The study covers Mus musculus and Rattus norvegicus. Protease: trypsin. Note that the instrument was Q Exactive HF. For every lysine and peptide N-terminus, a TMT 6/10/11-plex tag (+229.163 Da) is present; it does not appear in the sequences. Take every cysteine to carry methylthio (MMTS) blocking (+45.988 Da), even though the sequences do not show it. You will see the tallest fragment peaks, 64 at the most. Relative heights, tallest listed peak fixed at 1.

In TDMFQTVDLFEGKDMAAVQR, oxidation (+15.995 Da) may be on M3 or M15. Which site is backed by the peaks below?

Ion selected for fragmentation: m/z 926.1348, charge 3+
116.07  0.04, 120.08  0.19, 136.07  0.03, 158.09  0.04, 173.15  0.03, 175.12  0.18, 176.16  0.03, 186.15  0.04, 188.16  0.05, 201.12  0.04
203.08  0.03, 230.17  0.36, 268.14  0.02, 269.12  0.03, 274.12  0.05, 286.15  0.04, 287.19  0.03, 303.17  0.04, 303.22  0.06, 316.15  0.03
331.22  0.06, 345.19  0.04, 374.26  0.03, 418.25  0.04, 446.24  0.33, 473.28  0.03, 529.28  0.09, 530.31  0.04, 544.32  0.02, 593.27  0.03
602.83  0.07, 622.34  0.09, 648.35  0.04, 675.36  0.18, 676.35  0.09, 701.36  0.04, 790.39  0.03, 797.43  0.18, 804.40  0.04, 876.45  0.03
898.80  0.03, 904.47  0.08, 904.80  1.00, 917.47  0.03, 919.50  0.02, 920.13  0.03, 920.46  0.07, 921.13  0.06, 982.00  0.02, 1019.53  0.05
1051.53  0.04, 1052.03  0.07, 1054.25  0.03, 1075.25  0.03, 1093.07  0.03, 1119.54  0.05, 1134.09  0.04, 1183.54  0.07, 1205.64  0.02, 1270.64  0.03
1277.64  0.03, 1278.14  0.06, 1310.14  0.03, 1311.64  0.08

M3 is the site: TDM[Oxidation]FQTVDLFEGKDMAAVQR. When tested against y9++ at 602.83, y12++ at 797.43 and y14++ at 904.47, the placement at M3 holds and the placement at M15 does not.

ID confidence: firm, 99%
Assignments: imm(F) (120.08), y1-NH3 (158.09), y1 (175.12), intact tag (230.17), internal-MAA (274.12), y2-NH3 (286.15), y2 (303.17), a1 (303.22), internal-TVD (316.15), b1 (331.22), a2 (418.25), b2 (446.24), y4 (473.28), b3-CH4SO (529.28), internal-GKD (530.31), y5 (544.32), b3 (593.27), y9++ (602.83), y6 (675.36), y7 (790.39), y12++ (797.43), b5-CH4SO (804.40), y14++ (904.47), p-CH4SO+++ (904.80), p-H2O+++ (920.13), p-NH3+++ (920.46), b14++ (1051.53), b14++ iso1 (1052.03), b8-CH4SO (1119.54), b8 (1183.54)